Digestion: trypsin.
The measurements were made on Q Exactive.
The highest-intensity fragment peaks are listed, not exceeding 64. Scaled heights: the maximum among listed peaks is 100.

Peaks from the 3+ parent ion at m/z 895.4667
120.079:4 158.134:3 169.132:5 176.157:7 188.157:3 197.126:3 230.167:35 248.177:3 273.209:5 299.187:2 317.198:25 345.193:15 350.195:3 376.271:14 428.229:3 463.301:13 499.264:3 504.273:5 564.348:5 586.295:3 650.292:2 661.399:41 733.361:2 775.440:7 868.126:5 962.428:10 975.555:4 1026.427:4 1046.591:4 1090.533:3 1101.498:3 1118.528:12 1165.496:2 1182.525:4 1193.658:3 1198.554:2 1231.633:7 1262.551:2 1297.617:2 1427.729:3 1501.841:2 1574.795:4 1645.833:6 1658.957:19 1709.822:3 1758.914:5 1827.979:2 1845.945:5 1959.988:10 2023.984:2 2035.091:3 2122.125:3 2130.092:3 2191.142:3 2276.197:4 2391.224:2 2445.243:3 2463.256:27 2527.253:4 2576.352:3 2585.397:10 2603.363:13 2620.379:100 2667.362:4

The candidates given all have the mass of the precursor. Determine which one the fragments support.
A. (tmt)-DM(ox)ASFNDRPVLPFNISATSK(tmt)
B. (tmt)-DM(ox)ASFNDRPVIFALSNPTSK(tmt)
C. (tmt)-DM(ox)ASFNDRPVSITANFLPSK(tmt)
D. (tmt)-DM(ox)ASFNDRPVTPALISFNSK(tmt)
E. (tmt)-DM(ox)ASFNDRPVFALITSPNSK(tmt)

(B)

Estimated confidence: 0.99
What each peak is:
661.399: y4
230.167: whole tag
317.198: a1
1658.957: y13
345.193: b1
376.271: y1
463.301: y2
1118.528: b8-CH4SO
1959.988: b16-CH4SO
962.428: b7-CH4SO
775.440: y5
1645.833: b13-CH4SO
1758.914: b14-CH4SO
1845.945: b15-CH4SO
564.348: y3
2276.197: y19-CH4SO
1182.525: b8
1026.427: b7
975.555: y7
120.079: imm. F
1046.591: y8
1574.795: b12-CH4SO
2035.091: y16
1709.822: b13
1193.658: y9
428.229: b2-CH4SO
2122.125: y17
1427.729: b11-CH4SO
499.264: b3-CH4SO
586.295: b4-CH4SO
1165.496: b8-NH3
1262.551: b9-NH3
2023.984: b16
733.361: b5-CH4SO
650.292: b4